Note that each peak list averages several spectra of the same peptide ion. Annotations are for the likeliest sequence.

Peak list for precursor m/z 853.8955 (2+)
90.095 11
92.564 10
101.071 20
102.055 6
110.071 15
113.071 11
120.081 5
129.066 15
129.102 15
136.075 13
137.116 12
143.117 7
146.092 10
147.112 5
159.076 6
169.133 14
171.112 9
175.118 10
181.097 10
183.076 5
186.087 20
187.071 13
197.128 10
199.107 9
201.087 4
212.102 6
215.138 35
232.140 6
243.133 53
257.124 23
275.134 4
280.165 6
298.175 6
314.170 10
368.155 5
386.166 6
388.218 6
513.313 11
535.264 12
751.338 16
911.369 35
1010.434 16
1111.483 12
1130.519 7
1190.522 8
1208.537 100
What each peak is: 175.118 y1+ | 232.140 y2+ | 535.264 y5+ | 751.338 y7+ | 911.369 y8+ | 1010.434 y9+ | 1111.483 y10+ | 1208.537 y11+ | 243.133 b2+ | 314.170 b3+ | 1190.522 y11-H2O+ | 215.138 a2+ | 129.066 int(AG) | 171.112 int(PT-CO) | 181.097 int(PT-H2O) | 183.076 int(EA-H2O) | 186.087 int(GQ) | 199.107 int(PT) | 201.087 int(EA) | 257.124 int(AGQ) | 280.165 int(PTV-H2O) | 298.175 int(PTV) | 386.166 int(EAGQ) | 101.071 imm(Q) | 102.055 imm(E)
Likeliest peptide: IEAGQPTVC[Carbamidomethyl]SETCVGR 0.99
Monoisotopic mass: 1705.7764 Da | Matched intensity: 70% | Cleavages seen: 10 of 15

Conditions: The sample derives from Escherichia coli. Peptide fragmentation: HCD.